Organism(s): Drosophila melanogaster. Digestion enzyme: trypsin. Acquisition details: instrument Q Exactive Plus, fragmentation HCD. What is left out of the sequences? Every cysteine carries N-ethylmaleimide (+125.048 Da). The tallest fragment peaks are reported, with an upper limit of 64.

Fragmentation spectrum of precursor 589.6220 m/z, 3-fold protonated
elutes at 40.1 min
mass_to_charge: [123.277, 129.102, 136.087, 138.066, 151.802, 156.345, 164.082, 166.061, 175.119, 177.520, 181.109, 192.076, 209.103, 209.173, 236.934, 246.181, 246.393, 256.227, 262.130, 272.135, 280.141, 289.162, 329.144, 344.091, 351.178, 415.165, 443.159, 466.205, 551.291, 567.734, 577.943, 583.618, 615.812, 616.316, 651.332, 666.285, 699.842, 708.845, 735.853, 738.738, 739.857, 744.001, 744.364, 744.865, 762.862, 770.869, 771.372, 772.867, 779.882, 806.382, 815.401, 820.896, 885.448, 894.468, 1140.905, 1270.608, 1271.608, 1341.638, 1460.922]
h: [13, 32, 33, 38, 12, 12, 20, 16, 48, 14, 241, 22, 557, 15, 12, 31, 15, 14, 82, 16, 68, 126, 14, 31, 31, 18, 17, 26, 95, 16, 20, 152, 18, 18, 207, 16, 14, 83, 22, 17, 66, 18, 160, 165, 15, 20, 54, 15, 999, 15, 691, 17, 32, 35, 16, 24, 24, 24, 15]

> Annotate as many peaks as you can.
779.882 = y_14 2+; 815.401 = y_15 2+; 209.103 = b_2; 181.109 = a_2; 651.332 = y_11 2+; 744.865 = y_13 2+ isotope; 744.364 = y_13 2+; 583.618 = precursor-H2O 3+; 289.162 = y_2; 551.291 = y_9 2+; 708.845 = y_12 2+; 262.130 = b_3-H2O; 280.141 = b_3; 739.857 = b_14 2+; 771.372 = y_14-NH3 2+; 175.119 = y_1; 885.448 = y_7-NH3; 351.178 = b_4; 466.205 = b_5; 735.853 = y_13-NH3 2+; 616.316 = y_10 2+ isotope; 615.812 = y_10 2+; 666.285 = b_7; 272.135 = y_2-NH3; 699.842 = y_12-H2O 2+; 329.144 = internal EAQ

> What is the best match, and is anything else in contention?
HAAADAEAQSLRQENR [99%]

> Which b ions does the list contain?
b2, b3, b4, b5, b7 and b14.

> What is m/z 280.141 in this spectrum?
The signal at m/z 280.141 is annotated b_3: the first 3 residues (HAA), charge 1+.